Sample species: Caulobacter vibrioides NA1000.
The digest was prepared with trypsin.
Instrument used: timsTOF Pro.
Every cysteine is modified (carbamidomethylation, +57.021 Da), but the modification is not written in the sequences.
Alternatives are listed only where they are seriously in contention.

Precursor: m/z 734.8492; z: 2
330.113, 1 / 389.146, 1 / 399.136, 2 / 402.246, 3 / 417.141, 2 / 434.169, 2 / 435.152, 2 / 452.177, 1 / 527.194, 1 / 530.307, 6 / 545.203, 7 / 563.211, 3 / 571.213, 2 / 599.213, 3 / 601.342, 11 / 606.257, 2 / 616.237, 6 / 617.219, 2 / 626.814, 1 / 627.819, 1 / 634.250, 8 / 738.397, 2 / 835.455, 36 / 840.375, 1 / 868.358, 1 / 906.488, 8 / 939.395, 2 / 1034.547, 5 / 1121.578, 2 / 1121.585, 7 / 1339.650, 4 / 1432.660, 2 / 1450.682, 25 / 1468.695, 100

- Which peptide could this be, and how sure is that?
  {"ESMSQAPHAQNLR": "99%"}

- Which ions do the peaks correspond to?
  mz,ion
330.113,b3-H2O
402.246,y3
417.141,b4-H2O
434.169,internal SMSQ
435.152,b4
530.307,y4
545.203,b5-H2O
563.211,b5
601.342,y5
606.257,a6
616.237,b6-H2O
617.219,b6-NH3
626.814,y11 2+
634.250,b6
738.397,y6
835.455,y7
868.358,b8
906.488,y8
939.395,b9
1034.547,y9
1121.578,y10
1339.650,y12
1468.695,p

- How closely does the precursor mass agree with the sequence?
  We calculate m/z 734.8517, so the error is -3.4 ppm.

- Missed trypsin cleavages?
  There are none.

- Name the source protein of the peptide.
  Acetyl-CoA acetyltransferase (CCNA_00544, A0A0H3C5Q0), residues 116 to 128.